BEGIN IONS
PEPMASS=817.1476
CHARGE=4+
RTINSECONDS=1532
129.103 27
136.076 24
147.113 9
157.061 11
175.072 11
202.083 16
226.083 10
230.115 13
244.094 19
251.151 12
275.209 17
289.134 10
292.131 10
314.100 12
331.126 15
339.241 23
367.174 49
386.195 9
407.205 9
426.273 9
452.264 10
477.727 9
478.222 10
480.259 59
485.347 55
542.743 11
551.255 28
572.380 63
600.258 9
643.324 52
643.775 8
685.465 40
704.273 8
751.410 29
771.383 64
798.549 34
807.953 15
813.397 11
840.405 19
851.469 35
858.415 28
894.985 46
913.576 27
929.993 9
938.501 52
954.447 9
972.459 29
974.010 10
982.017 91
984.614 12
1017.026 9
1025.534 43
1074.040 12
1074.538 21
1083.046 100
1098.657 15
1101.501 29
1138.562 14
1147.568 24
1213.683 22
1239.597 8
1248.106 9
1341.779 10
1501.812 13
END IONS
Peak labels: 147.113: y_1 +K | 275.209: y_2 +K | 485.347: y_4 +PL | 572.380: y_5 +S | 685.465: y_6 +L | 798.549: y_7 +L | 913.576: y_8 +D | 984.614: y_9 +A | 1098.657: y_10 +N | 1213.683: y_11 +D | 1341.779: y_12 +K | 1501.812: y_13 +C(cam) | 751.410: y_13(2+) | 807.953: y_14(2+) +I | 851.469: y_15(2+) +S | 894.985: y_16(2+) +S | 938.501: y_17(2+) +S | 982.017: y_18(2+) +S | 1025.534: y_19(2+) +S | 1083.046: y_20(2+) +N(deam) | 1147.568: y_21(2+) +E | 1248.106: y_23(2+) +SN | 230.115: b_2 +TQ | 367.174: b_3 +H | 480.259: b_4 +L | 643.324: b_5 +Y | 771.383: b_6 +Q | 386.195: b_6(2+) | 858.415: b_7 +S | 972.459: b_8 +N | 1101.501: b_9 +E | 551.255: b_9(2+) | 129.103: y_1-18 | 929.993: y_17-17(2+) | 1017.026: y_19-17(2+) | 1074.040: y_20-18(2+) | 1074.538: y_20-17(2+) | 1138.562: y_21-18(2+) | 1239.597: y_23-17(2+) | 840.405: b_7-18 | 954.447: b_8-18 | 477.727: b_8-18(2+) | 478.222: b_8-17(2+) | 542.743: b_9-17(2+) | 600.258: b_10-17(2+) | 643.775: b_11-17(2+) | 452.264: a_4 | 157.061: int. SS-18 | 175.072: int. SS | 202.083: int. SN | 226.083: int. NE-18 | 244.094: int. NE | 251.151: int. HL | 289.134: int. C(cam)K | 292.131: int. YQ | 331.126: int. SNE | 339.241: int. PLK | 426.273: int. SPLK | 136.076: Imm-Y
Possible identities: {"TQHLYQSNEN(deam)SSSSSIC(cam)KDNADLLSPLKK": "near certain, 99%"}
Modified residues: deamidation on N10 and carbamidomethylation on C17; Elemental formula: C136H221N39O52S; Calculated mass: 3264.5569 Da; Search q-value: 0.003; Source protein: Histone-lysine N-methyltransferase SETD5 (SETD5, Q9C0A6); Position in protein: 805-833; Taxon: Homo sapiens; Observed mass: 3264.561 Da; Residues the ladder does not order: T1-Q2, P26-L27

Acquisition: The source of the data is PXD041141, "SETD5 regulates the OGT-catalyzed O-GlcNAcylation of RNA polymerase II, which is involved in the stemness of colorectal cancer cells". Taxonomy: Homo sapiens. The study asks how SETD5 drives stemness of colorectal cancer cells and whether it mediates OGT-catalyzed O-GlcNAcylation of RNA polymerase II. For mass spectrometry, Flag-tagged SETD5 was expressed in HEK293T cells together with OGT under OGA inhibitor (Thiamet-G) treatment, immunoprecipitated, and gel-digested to map its O-GlcNAcylation sites. Conditions of this sample: strain: HEK293T; material: cells, anti-FLAG immunoprecipitate (SETD5 gel band); genotype: Flag-SETD5 and OGT overexpression; treatment: Thiamet-G (OGA inhibitor); extract: anti-FLAG immunoprecipitation, in-gel tryptic digest. The peptides come from proteins digested with trypsin. For these measurements the instrument was Orbitrap Fusion Lumos and fragmentation was done by HCD.